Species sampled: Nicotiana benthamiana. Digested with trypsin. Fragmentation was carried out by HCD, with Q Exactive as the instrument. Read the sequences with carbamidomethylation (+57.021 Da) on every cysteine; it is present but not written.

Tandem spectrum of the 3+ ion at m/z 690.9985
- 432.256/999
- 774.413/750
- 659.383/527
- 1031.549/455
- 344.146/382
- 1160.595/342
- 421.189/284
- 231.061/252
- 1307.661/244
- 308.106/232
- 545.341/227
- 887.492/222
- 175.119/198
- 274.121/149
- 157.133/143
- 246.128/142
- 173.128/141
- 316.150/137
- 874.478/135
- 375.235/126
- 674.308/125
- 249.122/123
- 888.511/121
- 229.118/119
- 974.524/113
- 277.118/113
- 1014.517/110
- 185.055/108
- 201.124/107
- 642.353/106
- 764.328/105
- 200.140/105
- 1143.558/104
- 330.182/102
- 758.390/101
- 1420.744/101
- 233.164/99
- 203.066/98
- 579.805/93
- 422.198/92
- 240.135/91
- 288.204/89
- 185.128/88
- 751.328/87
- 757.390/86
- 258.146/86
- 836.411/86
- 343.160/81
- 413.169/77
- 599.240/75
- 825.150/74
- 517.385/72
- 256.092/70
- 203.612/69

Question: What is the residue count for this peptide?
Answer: It contains 18 residues.

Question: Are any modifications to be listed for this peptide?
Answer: No, there is none to report.

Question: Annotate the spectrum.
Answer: 175.119 -> y1 | 288.204 -> y2 | 375.235 -> y3 | 432.256 -> y4 | 545.341 -> y5 | 659.383 -> y6 | 774.413 -> y7 | 887.492 -> y8 | 974.524 -> y9 | 1031.549 -> y10 | 1160.595 -> y11 | 1307.661 -> y12 | 1420.744 -> y13 | 231.061 -> b2 | 344.146 -> b3 | 764.328 -> b6 | 642.353 -> y6-NH3 | 757.390 -> y7-NH3 | 1014.517 -> y10-NH3 | 1143.558 -> y11-NH3 | 203.066 -> a2 | 316.150 -> a3 | 173.128 -> int(SL-CO) | 201.124 -> int(SL) | 229.118 -> int(DI) | 240.135 -> int(GSL-H2O) | 246.128 -> int(CL-CO) | 249.122 -> int(FE-CO) | 258.146 -> int(GSL) | 274.121 -> int(CL) | 277.118 -> int(FE) | 308.106 -> int(FC) | 343.160 -> int(LDN) | 421.189 -> int(IFC)

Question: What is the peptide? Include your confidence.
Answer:
1. DDIFCLFEGSLDNLGSLR, very high, 99%

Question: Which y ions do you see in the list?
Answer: y1, y2, y3, y4, y5, y6, y7, y8, y9, y10, y11, y12 and y13.

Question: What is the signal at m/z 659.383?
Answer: m/z: 659.383 | Ion: y6 | Description: the last 6 residues (NLGSLR), charge 1+

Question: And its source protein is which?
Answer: Stem-specific protein TSJT1 (LOC104216878, A0A1U7VTR5, Nicotiana sylvestris), residues 74 to 91; number of other genes with the same peptide: 1.